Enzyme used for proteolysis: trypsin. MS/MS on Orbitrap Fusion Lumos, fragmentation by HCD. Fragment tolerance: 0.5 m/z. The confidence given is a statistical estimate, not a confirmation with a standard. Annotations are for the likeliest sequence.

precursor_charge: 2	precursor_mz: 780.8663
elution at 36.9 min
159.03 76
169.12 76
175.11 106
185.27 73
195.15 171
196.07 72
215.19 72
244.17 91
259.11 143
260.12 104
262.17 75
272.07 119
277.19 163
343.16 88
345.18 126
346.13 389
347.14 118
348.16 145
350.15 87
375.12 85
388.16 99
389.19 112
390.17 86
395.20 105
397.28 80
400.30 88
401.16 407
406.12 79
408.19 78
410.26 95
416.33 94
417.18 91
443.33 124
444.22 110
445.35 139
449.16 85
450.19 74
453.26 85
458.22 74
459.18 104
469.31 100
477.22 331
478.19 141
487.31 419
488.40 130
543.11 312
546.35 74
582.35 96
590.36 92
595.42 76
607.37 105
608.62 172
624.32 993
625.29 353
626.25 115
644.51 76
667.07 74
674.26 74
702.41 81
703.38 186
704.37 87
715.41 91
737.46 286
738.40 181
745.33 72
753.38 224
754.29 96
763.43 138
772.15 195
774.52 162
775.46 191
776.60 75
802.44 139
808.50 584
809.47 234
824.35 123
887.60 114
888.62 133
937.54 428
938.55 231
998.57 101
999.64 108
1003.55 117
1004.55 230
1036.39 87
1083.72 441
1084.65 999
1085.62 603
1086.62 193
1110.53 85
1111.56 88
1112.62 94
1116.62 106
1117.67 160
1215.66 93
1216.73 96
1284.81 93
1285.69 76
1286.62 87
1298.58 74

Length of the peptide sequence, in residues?
Residue count: 14.

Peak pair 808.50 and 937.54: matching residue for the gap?
A difference of 129.04 is observed; it matches glutamate (E), residue mass 129.04.

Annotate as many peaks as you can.
y_1 +R = 175.11, y_3 +AP = 343.16, y_5 +GS = 487.31, y_7 +IH = 737.46, y_8 +A = 808.50, y_9 +E = 937.54, y_10 +F = 1084.65, y_10++ = 543.11, y_11 +M = 1215.66, y_12 +A = 1286.62, b_3 +(pyro)-QYA = 346.13, b_4 +M = 477.22, b_6 +FE = 753.38, b_7 +A = 824.35, b_4-H2O = 459.18, a_4 = 449.16, y_5-H2O or y_9++ = 469.31, y_6-NH3 or b_5-NH3 = 607.37, y_6 or b_5 = 624.32, precursor-H2O++ = 772.15, b_4 13C = 478.19, y_5 13C = 488.40, b_6 13C = 754.29, y_8 13C = 809.47, y_9 13C = 938.55, y_10 13C = 1085.62

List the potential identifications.
(pyro)-QYAMFEAIHGSAPR [very strong]

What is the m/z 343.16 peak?
At m/z 343.16: y_3, corresponding to the last 3 residues (APR), charge 1+.

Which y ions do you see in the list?
y1, y3, y5, y7, y8, y9, y10, y11 and y12.

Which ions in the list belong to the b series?
b3, b4, b6 and b7.

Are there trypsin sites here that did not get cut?
No, none.